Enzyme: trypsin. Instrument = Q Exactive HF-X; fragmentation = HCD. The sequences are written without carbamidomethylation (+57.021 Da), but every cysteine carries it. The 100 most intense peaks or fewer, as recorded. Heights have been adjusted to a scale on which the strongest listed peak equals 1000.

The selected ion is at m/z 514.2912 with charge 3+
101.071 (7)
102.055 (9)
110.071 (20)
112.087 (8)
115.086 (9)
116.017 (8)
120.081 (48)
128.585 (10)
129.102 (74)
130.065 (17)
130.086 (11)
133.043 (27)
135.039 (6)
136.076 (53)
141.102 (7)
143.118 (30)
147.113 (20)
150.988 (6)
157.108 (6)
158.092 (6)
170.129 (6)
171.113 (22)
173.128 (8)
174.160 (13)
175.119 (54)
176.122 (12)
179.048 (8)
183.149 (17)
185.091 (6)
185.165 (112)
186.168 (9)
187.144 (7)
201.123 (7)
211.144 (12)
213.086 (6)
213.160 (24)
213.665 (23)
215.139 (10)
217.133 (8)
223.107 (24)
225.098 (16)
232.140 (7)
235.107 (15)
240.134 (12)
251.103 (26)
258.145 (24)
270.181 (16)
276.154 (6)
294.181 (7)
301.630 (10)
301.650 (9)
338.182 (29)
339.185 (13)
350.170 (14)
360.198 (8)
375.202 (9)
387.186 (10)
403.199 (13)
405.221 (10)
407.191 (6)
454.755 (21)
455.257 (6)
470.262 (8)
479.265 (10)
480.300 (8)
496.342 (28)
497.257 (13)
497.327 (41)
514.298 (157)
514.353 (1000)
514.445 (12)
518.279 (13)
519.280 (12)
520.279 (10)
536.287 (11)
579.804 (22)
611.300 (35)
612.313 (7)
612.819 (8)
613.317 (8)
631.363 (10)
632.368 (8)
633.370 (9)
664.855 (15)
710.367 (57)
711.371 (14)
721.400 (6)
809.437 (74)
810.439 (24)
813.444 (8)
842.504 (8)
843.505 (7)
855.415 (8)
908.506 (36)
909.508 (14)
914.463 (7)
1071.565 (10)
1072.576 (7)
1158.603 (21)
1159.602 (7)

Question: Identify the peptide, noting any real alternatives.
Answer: LVGISYVVVNHQGR
Posterior probability: 99%

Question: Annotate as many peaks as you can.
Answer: y1 (175.119), y2 (232.140), y3 (360.198), y4 (497.257), y5 (611.300), y6 (710.367), y7 (809.437), y7^2 (405.221), y8 (908.506), y8^2 (454.755), y9 (1071.565), y9^2 (536.287), y10 (1158.603), y10^2 (579.804), y12^2 (664.855), b2 (213.160), b3 (270.181), y1-H2O (157.108), y1-NH3 (158.092), a2 (185.165), int GIS-H2O (240.134), int GIS (258.145), int SYV (350.170), imm Q (101.071), imm H (110.071), imm R-NH3 (112.087), imm Y (136.076), y1 iso1 (176.122), a2 iso1 (186.168), y8^2 iso1 (455.257), y6 iso1 (711.371), y7 iso1 (810.439), y8 iso1 (909.508), y9 iso1 (1072.576), y10 iso1 (1159.602)

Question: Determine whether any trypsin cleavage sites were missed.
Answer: The peptide contains none.

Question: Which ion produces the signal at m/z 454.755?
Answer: Identity of m/z 454.755: y8^2 - the last 8 residues (VVVNHQGR), charge 2+.

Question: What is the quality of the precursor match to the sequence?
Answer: Calculated m/z: 514.2913; error: -0.3 ppm.